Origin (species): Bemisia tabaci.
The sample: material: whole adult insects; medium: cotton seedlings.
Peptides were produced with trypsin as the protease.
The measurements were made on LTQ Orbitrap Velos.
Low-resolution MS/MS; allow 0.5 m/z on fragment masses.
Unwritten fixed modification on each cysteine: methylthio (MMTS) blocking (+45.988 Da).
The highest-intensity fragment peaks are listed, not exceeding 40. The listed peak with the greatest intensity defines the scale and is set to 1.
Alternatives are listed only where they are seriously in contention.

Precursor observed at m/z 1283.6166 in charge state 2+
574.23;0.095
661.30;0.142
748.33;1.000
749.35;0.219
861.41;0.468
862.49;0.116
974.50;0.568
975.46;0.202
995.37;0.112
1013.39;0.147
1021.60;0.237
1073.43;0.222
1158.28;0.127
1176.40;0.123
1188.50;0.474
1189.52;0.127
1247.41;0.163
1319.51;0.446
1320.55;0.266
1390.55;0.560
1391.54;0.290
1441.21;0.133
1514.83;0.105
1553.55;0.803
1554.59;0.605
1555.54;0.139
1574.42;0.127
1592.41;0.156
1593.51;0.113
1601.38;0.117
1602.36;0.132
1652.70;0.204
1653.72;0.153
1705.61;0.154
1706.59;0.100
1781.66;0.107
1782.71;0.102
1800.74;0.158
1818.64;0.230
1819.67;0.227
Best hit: FTFEPYEVYAMDVLISSGEGVGR (99%)
Modifications: none; Elemental formula: C117H172N26O37S; Monoisotopic mass: 2565.2097 Da; Bond coverage: 13 of 22; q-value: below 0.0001; Species: Bemisia tabaci; Residues the ladder does not order: F1-E4, P5-Y6, G18-R23
Peak assignments:
- y(6), 574.23
- y(7), 661.30
- y(8), 748.33
- y(8) 13C, 749.35
- y(9), 861.41
- y(9) 13C, 862.49
- y(10), 974.50
- y(10) 13C, 975.46
- b(8)-H2O, 995.37
- b(8), 1013.39
- y(19)++, 1021.60
- y(11), 1073.43
- b(9)-H2O, 1158.28
- b(9), 1176.40
- y(12), 1188.50
- y(12) 13C, 1189.52
- b(10), 1247.41
- y(13), 1319.51
- y(13) 13C, 1320.55
- y(14), 1390.55
- y(14) 13C, 1391.54
- y(15), 1553.55
- y(15) 13C, 1554.59
- b(13)-H2O, 1574.42
- b(13), 1592.41
- b(13) 13C, 1593.51
- y(16), 1652.70
- y(16) 13C, 1653.72
- b(14), 1705.61
- b(14) 13C, 1706.59
- y(17), 1781.66
- y(17) 13C, 1782.71
- b(15)-H2O, 1800.74
- b(15), 1818.64
- b(15) 13C, 1819.67